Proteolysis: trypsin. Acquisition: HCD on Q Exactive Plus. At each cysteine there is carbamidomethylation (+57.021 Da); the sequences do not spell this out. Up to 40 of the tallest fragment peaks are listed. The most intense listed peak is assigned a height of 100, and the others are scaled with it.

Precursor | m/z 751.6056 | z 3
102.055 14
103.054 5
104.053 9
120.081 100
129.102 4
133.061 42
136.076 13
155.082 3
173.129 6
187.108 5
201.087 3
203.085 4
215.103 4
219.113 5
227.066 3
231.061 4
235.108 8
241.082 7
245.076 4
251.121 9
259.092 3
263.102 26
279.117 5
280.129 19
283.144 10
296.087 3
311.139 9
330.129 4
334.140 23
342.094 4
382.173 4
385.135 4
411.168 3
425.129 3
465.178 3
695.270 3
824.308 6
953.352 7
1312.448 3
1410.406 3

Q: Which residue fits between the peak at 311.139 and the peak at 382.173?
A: The match is alanine (A): gap 71.034, residue mass 71.037.

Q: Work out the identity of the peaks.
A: {"y1": 133.061, "y2": 280.129, "y3": 411.168, "b2": 311.139, "b3": 382.173, "b11": 1410.406, "y2-17": 263.102, "y4-17": 465.178, "b6-98": 695.270, "b7-98": 824.308, "b8-98": 953.352, "b11-98": 1312.448, "a2": 283.144, "internal DV-28": 187.108, "internal AE": 201.087, "internal AM": 203.085, "internal DV": 215.103, "internal FA": 219.113, "internal DE-18": 227.066, "internal DD": 231.061, "internal EE-18": 241.082, "internal DE": 245.076, "internal MF-28": 251.121, "internal EE": 259.092, "internal MF": 279.117, "internal DDV": 330.129, "internal DFA": 334.140, "imm. E": 102.055, "imm. M": 104.053, "imm. F": 120.081, "imm. Y": 136.076}

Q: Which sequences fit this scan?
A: YFAES(+79.97)DEEEDDVDFAMFN - firm